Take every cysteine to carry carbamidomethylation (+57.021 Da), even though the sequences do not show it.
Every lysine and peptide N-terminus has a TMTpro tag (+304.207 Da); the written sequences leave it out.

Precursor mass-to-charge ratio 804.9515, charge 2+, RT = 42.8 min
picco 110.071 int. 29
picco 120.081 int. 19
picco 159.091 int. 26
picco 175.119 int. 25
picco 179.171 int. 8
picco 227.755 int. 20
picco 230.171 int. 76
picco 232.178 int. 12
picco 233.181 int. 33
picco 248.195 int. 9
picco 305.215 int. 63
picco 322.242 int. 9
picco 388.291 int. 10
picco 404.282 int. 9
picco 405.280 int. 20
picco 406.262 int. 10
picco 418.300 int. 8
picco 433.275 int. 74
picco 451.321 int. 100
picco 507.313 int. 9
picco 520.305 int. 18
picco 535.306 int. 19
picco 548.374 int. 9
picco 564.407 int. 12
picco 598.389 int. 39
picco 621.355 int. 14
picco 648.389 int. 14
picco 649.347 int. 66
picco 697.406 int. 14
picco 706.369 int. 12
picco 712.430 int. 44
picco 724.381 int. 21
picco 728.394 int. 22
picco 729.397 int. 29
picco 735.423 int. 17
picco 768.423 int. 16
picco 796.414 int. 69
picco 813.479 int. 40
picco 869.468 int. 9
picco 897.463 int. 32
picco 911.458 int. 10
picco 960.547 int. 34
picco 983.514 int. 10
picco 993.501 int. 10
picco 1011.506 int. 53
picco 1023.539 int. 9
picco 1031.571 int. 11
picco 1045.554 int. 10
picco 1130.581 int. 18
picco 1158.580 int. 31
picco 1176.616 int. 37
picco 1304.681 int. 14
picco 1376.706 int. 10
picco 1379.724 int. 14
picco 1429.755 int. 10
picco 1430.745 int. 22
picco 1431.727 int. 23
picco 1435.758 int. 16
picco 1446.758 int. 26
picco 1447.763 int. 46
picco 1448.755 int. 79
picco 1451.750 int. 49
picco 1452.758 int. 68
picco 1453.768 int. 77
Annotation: 451.321 -> y1 +K | 598.389 -> y2 +F | 712.430 -> y3 +N | 813.479 -> y4 +T | 960.547 -> y5 +F | 1176.616 -> y7 +SE | 433.275 -> b1 +Q | 520.305 -> b2 +S | 649.347 -> b3 +E | 796.414 -> b4 +F | 897.463 -> b5 +T | 1011.506 -> b6 +N | 1158.580 -> b7 +F | 993.501 -> b6-H2O | 405.280 -> a1 | 621.355 -> a3 | 768.423 -> a4 | 869.468 -> a5 | 983.514 -> a6 | 1130.581 -> a7 | 120.081 -> immonium F | 305.215 -> cleaved tag
Assignment: QSEFTNFK, probability 0.99
Chemical formula: C61[13C]14H115N13[15N]4O21
Calculated monoisotopic mass: 1607.8805 Da
Explained intensity: 46%
Bonds covered: 7 of 7
Taxon: Homo sapiens
Stretches of unproven order: none

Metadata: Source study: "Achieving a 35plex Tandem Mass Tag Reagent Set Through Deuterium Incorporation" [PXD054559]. Source species: Homo sapiens. Experimental condition: material: cells. Proteolysis was carried out with trypsin. These are HCD spectra.